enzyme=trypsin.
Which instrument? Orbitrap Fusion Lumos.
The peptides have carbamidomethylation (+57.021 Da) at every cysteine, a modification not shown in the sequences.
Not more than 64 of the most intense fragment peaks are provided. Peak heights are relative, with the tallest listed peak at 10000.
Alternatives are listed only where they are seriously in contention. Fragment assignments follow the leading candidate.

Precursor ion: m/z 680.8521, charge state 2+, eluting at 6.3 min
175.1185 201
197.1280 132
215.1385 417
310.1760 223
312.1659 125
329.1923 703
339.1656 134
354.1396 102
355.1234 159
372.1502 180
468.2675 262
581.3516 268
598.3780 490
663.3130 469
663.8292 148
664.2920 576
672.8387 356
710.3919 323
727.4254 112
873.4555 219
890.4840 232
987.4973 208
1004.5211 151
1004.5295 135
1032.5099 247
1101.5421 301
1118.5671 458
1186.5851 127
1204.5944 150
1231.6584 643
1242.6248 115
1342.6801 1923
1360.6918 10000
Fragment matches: 175.12 y(1) +R, 329.19 y(3) +PG, 598.38 y(5) +IR, 727.43 y(6) +E, 890.48 y(7) +Y, 1004.53 y(8) +N, 1118.57 y(9) +N, 1231.66 y(10) +L, 1032.51 b(8), 1186.59 b(10) +PG, 312.17 y(3)-NH3, 468.27 y(4)-NH3, 581.35 y(5)-NH3, 710.39 y(6)-NH3, 873.46 y(7)-NH3, 987.50 y(8)-NH3, 1101.54 y(9)-NH3, 339.17 b(3)-H2O, 215.14 a(2), 1004.52 a(8), 1360.69 precursor
Candidates: {"ELNNYEIRPGR": "secure"}
Theoretical neutral mass: 1359.6895 Da
Matched intensity: 78%
Backbone bonds with an ion: 8 of 10
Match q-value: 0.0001